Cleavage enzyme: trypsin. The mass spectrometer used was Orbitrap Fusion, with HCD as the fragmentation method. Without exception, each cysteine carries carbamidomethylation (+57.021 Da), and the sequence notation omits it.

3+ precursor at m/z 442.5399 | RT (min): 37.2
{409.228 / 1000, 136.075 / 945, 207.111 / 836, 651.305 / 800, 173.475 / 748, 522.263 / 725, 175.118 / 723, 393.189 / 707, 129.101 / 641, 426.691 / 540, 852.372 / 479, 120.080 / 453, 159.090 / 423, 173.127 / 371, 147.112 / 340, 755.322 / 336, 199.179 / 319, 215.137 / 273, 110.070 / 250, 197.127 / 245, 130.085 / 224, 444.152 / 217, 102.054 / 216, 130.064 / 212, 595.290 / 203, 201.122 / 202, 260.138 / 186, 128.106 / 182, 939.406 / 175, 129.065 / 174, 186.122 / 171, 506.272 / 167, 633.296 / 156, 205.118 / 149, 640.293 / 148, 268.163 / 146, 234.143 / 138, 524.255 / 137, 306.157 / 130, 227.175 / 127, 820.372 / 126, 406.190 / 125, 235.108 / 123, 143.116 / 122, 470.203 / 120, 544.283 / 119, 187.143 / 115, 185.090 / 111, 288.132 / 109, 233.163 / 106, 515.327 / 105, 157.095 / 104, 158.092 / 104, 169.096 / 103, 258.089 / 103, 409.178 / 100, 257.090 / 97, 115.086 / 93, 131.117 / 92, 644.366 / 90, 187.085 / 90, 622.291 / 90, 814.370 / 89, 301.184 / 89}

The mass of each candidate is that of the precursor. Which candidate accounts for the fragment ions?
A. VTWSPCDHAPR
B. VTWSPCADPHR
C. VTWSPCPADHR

The answer is VTWSPCADPHR, option B. For the b and y ions, the match counts are 8 for A, 11 for B and 8 for C.

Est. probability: 99%
Peak annotations: {"110.07": "immonium H", "158.09": "y1-NH3+", "159.09": "immonium W", "173.13": "a2+", "175.12": "y1+", "201.12": "b2+", "205.12": "y3++", "409.23": "y3+", "426.69": "y7++", "444.15": "internal PCAD", "470.20": "y8++", "524.26": "y4+", "595.29": "y5+", "755.32": "y6+", "852.37": "y7+", "939.41": "y8+"}